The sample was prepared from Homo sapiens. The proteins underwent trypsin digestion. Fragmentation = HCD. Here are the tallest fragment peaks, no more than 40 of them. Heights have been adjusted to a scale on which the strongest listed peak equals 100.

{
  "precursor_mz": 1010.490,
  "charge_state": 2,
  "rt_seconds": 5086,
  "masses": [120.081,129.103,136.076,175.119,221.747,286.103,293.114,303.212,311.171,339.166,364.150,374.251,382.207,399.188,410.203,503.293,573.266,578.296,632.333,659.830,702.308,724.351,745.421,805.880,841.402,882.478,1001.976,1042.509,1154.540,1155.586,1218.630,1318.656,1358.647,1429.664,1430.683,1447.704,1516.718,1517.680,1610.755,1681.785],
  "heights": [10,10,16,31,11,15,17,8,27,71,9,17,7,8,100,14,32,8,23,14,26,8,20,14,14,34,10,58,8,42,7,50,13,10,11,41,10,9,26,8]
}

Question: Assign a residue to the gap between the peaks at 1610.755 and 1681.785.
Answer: Between the peaks lies a gap of 71.030, matching alanine (A), for which the residue mass is 71.037.

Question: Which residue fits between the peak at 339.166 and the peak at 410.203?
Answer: The two peaks differ by 71.037; this matches alanine (A), residue mass 71.037.

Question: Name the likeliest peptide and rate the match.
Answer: (-17.03)-QNIAYEYLC(+57.02)HLEEAKR (prob. 90%)

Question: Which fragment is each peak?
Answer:
136.076,Imm-Y
175.119,y_1
293.114,int(YE)
303.212,y_2
311.171,a_3
339.166,b_3
364.150,int(AYE)
374.251,y_3
382.207,a_4
410.203,b_4
503.293,y_4
573.266,b_5
578.296,y_9++
632.333,y_5
659.830,y_10++
702.308,b_6
724.351,y_11++
745.421,y_6
805.880,y_12++
841.402,y_13++
882.478,y_7
1001.976,precursor-NH3++
1042.509,y_8
1155.586,y_9
1318.656,y_10
1430.683,y_11-NH3
1447.704,y_11
1517.680,b_12
1610.755,y_12
1681.785,y_13

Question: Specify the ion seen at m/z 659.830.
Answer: m/z 659.830 is assigned as y_10++, that is, the last 10 residues (YLCHLEEAKR), charge 2+.